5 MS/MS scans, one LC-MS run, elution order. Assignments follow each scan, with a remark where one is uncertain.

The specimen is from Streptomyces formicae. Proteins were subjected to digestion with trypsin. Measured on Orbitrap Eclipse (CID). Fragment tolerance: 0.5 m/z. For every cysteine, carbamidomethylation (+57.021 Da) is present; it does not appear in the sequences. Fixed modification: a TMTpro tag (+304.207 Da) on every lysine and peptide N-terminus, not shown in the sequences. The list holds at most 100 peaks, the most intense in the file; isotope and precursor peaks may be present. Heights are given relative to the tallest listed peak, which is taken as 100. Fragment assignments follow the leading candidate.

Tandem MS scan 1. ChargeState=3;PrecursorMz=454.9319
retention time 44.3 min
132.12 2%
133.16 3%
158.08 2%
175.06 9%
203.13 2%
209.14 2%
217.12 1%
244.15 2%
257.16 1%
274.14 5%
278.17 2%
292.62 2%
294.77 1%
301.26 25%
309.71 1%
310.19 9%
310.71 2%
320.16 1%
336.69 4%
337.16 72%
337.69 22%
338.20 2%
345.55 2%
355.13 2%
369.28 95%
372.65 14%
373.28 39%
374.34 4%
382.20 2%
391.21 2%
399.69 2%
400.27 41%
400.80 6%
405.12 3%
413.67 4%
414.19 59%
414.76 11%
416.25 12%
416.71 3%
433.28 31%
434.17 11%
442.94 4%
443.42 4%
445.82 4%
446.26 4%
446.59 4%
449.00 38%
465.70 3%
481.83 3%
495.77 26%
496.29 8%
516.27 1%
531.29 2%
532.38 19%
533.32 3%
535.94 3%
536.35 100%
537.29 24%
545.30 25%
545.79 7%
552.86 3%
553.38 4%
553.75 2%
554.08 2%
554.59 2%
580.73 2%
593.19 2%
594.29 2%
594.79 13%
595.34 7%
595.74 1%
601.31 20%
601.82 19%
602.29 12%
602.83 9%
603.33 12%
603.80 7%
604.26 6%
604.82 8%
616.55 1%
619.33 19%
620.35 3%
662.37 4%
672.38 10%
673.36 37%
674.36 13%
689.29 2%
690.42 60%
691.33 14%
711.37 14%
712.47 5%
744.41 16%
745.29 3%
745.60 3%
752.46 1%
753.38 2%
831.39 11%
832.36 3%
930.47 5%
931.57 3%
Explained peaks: y1 +R at 175.06, y2 +V at 274.14, y3 +V at 373.28, y4 +Y at 536.35, y5 +H at 673.36, y5^2 at 337.16, y6 +A at 744.41, y6^2 at 372.65, y7 +S at 831.39, y7^2 at 416.25, y8 +V at 930.47, y8^2 at 465.70, b1 +Q at 433.28, b2 +V at 532.38, b3 +S at 619.33, b4 +A at 690.42, b5^2 +H at 414.19, b6^2 +Y at 495.77, b7^2 +V at 545.30, b8^2 +V at 594.79, b3-H2O at 601.31, b4-H2O at 672.38, parent-H2O^3 at 449.00, y3+i at 374.34, b1+i at 434.17, b2+i at 533.32, y4+i at 537.29, b3+i at 620.35, y5+i at 674.36, b4+i at 691.33, y6+i at 745.29, y7+i at 832.36, y8+i at 931.57
Peptide: QVSAHYVVR (confidence 0.99)
Formula: C55[13C]7H100N16[15N]2O16 | Monoisotopic mass: 1361.7740 Da | Cleavages seen: 8 of 8 | Observed mass: 1361.774 Da

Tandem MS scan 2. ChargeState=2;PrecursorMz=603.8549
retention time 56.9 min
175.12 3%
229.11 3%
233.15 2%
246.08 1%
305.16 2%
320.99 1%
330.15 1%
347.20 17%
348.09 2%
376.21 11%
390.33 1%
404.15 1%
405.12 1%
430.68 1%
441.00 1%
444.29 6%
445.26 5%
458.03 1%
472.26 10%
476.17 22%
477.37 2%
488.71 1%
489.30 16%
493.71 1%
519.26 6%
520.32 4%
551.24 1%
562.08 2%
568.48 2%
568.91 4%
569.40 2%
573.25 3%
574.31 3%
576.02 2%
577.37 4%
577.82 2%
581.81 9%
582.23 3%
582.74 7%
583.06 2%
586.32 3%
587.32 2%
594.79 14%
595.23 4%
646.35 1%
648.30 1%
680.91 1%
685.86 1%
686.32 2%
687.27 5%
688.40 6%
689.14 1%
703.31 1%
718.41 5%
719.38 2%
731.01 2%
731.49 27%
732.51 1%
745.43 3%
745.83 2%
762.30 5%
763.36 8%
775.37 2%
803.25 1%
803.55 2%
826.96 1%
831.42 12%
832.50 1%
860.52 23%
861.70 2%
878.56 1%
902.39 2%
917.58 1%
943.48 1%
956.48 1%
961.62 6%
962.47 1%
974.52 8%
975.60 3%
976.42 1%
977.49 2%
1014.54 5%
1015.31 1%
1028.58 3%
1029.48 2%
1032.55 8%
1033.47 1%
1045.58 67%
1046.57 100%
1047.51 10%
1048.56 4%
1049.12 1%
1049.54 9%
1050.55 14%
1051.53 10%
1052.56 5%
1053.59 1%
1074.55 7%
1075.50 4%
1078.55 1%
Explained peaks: y1 +R at 175.12, y3 +TA at 347.20, y4 +E at 476.17, y6 +IE at 718.41, y7 +L at 831.42, b1 +A at 376.21, b2 +L at 489.30, b4 +IE at 731.49, b5 +E at 860.52, b6 +T at 961.62, b7 +A at 1032.55, y2-NH3 at 229.11, b2-NH3 at 472.26, b7-H2O at 1014.54, a3 at 574.31, parent-H2O^2 at 594.79, y4+i at 477.37, y6+i at 719.38, b4+i at 732.51, y7+i at 832.50, b5+i at 861.70, b6+i at 962.47, b7+i at 1033.47
Peptide: ALIEETAR (confidence 0.99)
Formula: C46[13C]7H92N12[15N]2O17 | Monoisotopic mass: 1205.6940 Da | Cleavages seen: 6 of 7 | Observed mass: 1205.695 Da

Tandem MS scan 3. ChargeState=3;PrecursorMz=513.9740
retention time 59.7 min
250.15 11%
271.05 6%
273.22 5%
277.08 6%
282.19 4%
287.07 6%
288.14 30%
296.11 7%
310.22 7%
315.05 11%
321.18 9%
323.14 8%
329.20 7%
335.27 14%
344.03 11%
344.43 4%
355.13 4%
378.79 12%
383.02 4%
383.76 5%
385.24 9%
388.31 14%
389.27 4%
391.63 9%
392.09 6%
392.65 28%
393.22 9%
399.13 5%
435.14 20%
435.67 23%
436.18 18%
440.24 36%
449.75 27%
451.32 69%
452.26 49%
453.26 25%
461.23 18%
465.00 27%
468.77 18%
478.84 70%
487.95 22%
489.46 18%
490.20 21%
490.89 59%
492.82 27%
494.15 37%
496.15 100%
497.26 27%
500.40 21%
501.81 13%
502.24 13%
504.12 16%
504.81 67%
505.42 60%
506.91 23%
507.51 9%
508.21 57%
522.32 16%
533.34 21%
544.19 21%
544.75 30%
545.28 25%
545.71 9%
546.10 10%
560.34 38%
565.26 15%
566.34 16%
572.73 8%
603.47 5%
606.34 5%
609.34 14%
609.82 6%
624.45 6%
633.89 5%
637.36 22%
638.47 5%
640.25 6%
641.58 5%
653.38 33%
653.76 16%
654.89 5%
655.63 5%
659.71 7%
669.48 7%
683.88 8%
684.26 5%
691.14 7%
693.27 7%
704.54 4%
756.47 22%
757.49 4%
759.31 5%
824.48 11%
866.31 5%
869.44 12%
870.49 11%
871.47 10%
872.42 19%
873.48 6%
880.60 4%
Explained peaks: y1 +K at 451.32, y3 +EG at 637.36, y4^2 +M[Oxidation] at 392.65, y6^2 +PV at 490.89, b3 +AAL at 560.34, b5 +PV at 756.47, b5^2 at 378.79, b8^2 +M[Oxidation]EG at 545.28, y3+i at 638.47, b5+i at 757.49
Peptide: AALPVM[Oxidation]EGK (confidence 0.65)
Observed mass: 1538.900 Da

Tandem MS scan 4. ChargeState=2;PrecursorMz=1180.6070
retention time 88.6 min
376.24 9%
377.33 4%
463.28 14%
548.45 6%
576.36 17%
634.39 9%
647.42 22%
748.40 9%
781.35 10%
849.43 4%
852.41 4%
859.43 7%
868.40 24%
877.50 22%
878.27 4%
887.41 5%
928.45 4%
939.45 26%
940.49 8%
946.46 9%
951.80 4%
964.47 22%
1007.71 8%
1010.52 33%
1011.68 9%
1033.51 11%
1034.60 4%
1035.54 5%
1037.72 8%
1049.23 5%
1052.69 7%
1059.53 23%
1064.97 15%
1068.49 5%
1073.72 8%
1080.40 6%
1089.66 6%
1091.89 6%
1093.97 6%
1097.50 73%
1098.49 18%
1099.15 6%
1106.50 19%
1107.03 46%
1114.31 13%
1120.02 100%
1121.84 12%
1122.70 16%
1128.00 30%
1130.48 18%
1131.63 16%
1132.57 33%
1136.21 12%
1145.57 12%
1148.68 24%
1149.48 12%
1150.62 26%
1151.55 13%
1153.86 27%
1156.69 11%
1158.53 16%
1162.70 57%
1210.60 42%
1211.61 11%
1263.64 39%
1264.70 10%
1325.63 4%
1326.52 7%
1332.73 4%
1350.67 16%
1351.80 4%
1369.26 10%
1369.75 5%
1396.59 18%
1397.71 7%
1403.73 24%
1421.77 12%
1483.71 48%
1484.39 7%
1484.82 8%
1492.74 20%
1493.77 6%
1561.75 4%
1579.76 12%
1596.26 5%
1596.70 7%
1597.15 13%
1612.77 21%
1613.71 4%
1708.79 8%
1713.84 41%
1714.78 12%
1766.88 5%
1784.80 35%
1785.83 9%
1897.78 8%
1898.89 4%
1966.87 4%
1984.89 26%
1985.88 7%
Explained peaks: y5 at 634.39, y6 +F at 781.35, y7 +S at 868.40, y8 +A at 939.45, y9 +A at 1010.52, y10 +S at 1097.50, y11 +L at 1210.60, y12 +W at 1396.59, y13 +S at 1483.71, y14 +E at 1612.77, y15 +T at 1713.84, y16 +A at 1784.80, y17 +L at 1897.78, y18 +S at 1984.89, b1 +A at 376.24, b2 +S at 463.28, b3 +L at 576.36, b4 +A at 647.42, b5 +T at 748.40, b6 +E at 877.50, b7 +S at 964.47, b8 +W at 1150.62, b9 +L at 1263.64, b10 +S at 1350.67, b11 +A at 1421.77, b12 +A at 1492.74, b13 +S at 1579.76, y10-NH3 at 1080.40, y16-H2O at 1766.88, b6-H2O at 859.43, b7-H2O at 946.46, b8-H2O at 1132.57, b10-H2O at 1332.73, b11-H2O at 1403.73, b13-H2O at 1561.75, b14-H2O at 1708.79, a3 at 548.45, a6 at 849.43, a8 at 1122.70, y8+i at 940.49, y9+i at 1011.68, y10+i at 1098.49, b8+i at 1151.55, y11+i at 1211.61, b9+i at 1264.70, b10+i at 1351.80, y12+i at 1397.71, b12+i at 1493.77, y14+i at 1613.71, y15+i at 1714.78, y16+i at 1785.83, y17+i at 1898.89, y18+i at 1985.88
Peptide: ASLATESWLSAASFQETTR (confidence 0.99)
Formula: C97[13C]7H163N25[15N]2O35 | Monoisotopic mass: 2359.1980 Da | Cleavages seen: 14 of 18 | Observed mass: 2359.199 Da

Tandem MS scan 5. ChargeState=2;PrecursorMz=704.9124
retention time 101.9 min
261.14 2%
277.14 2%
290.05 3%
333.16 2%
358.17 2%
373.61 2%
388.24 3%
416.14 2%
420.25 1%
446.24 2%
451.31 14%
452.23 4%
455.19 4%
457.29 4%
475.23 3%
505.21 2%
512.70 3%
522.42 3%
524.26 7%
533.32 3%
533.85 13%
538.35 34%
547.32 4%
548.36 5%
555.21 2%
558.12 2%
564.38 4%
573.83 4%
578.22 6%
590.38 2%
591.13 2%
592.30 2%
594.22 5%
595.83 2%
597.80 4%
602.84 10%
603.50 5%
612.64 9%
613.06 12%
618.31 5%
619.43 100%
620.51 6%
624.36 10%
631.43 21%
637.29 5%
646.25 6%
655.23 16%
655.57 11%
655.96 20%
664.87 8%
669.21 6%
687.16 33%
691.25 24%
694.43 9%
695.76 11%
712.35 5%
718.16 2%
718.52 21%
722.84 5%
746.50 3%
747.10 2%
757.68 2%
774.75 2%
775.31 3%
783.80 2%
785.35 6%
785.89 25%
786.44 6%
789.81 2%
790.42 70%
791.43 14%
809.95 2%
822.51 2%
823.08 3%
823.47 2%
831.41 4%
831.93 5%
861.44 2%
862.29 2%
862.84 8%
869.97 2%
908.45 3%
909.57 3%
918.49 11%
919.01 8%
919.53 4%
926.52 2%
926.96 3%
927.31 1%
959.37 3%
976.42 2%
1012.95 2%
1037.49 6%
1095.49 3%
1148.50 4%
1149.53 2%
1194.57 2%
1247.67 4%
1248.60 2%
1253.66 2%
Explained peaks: no ion series assigned
Peptide: no peptide assigned
Observed mass: 1407.810 Da